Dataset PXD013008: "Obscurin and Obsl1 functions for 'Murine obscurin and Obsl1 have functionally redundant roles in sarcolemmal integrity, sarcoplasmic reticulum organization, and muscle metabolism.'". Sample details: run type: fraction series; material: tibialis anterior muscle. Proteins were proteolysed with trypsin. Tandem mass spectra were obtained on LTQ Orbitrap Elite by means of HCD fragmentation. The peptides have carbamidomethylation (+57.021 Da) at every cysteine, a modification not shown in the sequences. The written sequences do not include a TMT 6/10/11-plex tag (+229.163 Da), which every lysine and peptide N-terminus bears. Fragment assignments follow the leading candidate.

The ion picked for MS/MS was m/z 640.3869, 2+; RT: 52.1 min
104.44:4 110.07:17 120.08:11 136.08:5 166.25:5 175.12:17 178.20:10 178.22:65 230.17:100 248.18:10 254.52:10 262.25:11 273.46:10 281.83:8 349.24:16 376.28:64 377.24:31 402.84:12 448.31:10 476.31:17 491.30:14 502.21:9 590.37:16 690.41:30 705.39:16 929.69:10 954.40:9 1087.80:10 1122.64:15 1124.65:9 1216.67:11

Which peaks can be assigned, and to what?
tag ion	230.17
y1	376.28
b1	377.24
b4	690.41
b2	476.31
a1	349.24
y3	590.37
y4	705.39
y2	491.30
imm. F	120.08
a2	448.31

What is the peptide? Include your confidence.
FVVDVDK
Certainty: very high, 99%
Next best: nothing close

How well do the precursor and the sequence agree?
The deviation from the calculated m/z of 640.3867 is +0.2 ppm.

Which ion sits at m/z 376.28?
It is y1 at m/z 376.28: the last residue (K), charge 1+.

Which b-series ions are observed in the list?
b1, b2 and b4.

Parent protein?
26S proteasome regulatory subunit 8 (Psmc5, P62196), residues 95 to 101.